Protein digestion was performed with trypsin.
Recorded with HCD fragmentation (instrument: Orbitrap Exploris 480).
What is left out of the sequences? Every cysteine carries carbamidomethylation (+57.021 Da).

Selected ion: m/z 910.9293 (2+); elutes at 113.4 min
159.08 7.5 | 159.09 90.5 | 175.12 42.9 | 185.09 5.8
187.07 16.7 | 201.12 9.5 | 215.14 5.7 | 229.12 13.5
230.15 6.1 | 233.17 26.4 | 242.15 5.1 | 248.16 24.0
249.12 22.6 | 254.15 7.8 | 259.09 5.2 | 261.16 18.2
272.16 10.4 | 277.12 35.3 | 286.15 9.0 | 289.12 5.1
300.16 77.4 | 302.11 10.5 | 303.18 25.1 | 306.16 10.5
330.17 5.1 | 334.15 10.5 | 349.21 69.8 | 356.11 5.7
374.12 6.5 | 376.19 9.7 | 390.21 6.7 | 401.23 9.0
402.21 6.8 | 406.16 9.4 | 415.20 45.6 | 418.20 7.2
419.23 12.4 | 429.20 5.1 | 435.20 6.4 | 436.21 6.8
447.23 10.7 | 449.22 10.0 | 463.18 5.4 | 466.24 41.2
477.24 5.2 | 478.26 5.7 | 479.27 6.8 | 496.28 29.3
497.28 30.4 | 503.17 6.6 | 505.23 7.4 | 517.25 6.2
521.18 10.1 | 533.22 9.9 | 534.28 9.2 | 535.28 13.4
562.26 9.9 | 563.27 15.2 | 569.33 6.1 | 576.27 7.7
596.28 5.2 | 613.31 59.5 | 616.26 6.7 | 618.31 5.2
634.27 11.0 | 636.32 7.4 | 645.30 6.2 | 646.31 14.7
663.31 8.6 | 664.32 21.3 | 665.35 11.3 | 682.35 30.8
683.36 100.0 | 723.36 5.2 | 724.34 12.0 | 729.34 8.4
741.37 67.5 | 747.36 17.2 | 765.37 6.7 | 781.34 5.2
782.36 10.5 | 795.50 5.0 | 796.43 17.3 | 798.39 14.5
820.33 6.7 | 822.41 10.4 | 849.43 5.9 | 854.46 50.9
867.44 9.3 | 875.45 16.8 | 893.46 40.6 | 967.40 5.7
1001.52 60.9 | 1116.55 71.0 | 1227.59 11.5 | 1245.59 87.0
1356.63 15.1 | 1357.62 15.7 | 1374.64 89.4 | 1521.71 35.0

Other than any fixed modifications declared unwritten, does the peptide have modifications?
No.

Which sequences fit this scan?
1. ADLFEEDFLQFYQR | 0.99

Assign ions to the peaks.
y10+ 1374.64
y9+ 1245.59
b3+ 300.16
y8+ 1116.55
y5+ 741.37
y7+ 1001.52
y4+ 613.31
y6+ 854.46
y1+ 175.12
y3+ 466.24
int FE 277.12
y11+ 1521.71
int LF-CO 233.17
y2+ 303.18
int FE-CO 249.12
int LF 261.16
b2+ 187.07
y10-NH3+ 1357.62
y10-H2O+ 1356.63
int DL 229.12
a4+ 419.23
y5-NH3+ 724.34
y9-H2O+ 1227.59
b4+ 447.23
a3+ 272.16
int DLF 376.19
int DL-CO 201.12
int FEE 406.16
y2-NH3+ 286.15
b5+ 576.27
a2+ 159.08
int DLFE 505.23
b7+ 820.33
int LFE 390.21
int EED 374.12
b8+ 967.40
int EED-H2O 356.11
y4-NH3+ 596.28
int EE 259.09
int LQ 242.15

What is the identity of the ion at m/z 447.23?
Ion: b4+. m/z: 447.23. Corresponds to the first 4 residues (ADLF), charge 1+.

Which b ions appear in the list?
b2, b3, b4, b5, b7 and b8.